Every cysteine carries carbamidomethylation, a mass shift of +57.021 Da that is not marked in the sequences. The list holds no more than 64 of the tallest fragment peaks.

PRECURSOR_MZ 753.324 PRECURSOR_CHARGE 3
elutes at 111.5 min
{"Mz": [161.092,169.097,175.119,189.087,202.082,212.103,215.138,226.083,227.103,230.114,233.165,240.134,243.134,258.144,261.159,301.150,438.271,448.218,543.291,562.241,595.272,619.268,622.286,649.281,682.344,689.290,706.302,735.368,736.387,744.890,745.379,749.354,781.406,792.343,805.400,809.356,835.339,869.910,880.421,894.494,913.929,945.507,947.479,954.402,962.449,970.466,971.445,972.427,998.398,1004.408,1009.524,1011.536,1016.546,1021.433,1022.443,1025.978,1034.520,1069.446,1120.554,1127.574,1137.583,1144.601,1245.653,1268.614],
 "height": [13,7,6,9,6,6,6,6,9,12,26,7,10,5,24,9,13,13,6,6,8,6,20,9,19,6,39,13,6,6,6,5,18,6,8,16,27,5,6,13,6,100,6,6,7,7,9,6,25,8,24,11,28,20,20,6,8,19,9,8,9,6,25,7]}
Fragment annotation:
175.119	y1+
230.114	a2+
240.134	int PAA
562.241	y4+
595.272	b10++
619.268	y11++
649.281	y5+
706.302	y6+
792.343	b6-NH3+
809.356	b6+
835.339	y7+
998.398	y8+
1004.408	b8-NH3+
1021.433	b8+
1022.443	b8+ M+1
1069.446	y9+
Peptide: QEHWDLPDPAAYEGSEEER [99%]
Monoisotopic mass: 2256.9560 Da
Share of listed intensity explained: 28%
Backbone bonds with an ion: 9 of 18
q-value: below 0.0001
Source protein: Arsenate reductase (arsC, O66910)
Position in protein: 98-116
Organism: Aquifex aeolicus
Measured neutral mass: 2256.950 Da
Another precursor seems to contribute: TSQNSELNNMQDLVEDYKK [z=3] - b2+ 189.087, y3+ 438.271, y5+ 682.344, y6+ 781.406, y7+ 894.494, y8+ 1009.524, y9+ 1137.583, y10+ 1268.614

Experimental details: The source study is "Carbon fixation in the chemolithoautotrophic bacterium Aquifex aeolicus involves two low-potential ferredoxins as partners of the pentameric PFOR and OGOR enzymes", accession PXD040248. Source organism: Aquifex aeolicus. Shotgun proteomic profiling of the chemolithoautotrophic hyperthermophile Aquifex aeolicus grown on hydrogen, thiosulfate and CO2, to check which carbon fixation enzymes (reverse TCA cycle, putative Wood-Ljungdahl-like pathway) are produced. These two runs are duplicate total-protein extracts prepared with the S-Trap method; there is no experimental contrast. Sample conditions: strain: VF5; material: cells; medium: SME mineral medium with thiosulfate under H2/CO2; time: late exponential phase; extract: total protein extract (5% SDS), S-Trap digestion. Digestion: trypsin. MS/MS on Q Exactive, fragmentation by HCD.